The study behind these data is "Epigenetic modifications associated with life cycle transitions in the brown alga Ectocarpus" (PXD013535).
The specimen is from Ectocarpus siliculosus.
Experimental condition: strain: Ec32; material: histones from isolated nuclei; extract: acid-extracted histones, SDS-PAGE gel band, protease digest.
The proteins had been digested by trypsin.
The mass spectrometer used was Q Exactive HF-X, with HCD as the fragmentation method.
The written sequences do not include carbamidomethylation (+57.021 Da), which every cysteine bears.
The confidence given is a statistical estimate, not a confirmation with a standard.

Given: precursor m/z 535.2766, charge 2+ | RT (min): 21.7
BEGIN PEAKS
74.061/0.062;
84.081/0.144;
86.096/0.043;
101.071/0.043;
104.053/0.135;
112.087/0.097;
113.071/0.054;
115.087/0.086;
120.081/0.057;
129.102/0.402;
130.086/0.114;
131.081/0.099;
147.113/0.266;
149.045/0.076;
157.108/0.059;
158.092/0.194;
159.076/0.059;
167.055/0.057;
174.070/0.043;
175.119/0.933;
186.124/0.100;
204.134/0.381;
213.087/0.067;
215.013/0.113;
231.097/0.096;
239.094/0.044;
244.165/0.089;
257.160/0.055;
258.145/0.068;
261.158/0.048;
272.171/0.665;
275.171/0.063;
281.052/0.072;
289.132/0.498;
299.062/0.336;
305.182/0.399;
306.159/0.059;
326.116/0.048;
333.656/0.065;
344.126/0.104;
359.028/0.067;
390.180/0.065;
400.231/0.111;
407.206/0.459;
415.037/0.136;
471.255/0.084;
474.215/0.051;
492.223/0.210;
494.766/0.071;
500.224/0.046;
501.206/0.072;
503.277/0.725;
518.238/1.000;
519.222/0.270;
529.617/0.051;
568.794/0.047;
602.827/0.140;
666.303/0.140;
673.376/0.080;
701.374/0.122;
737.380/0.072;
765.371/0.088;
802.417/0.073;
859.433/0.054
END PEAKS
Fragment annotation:
* 147.113 = y1
* 204.134 = y2
* 305.182 = y3
* 666.303 = b5
* 333.656 = b5++
* 765.371 = b6
* 129.102 = y1-H2O
* 130.086 = y1-NH3
* 186.124 = y2-H2O
* 701.374 = b6-CH4SO
* 802.417 = b7-CH4SO
* 737.380 = a6
* 503.277 = prec-CH4SO++
* 74.061 = Imm-T
* 84.081 = Imm-K-NH3
* 104.053 = Imm-M
* 112.087 = Imm-R-NH3
* 120.081 = Imm-F
Peptide: RM[+15.9949]FNTVTGK, 99%
PTMs: oxidation on M2
Calculated monoisotopic mass: 1068.5386 Da
Precursor mass error: +0.0 ppm
Intensity explained: 32%
Species: Ectocarpus siliculosus
Neutral mass: 1068.539 Da
Residues the ladder does not order: R1-T5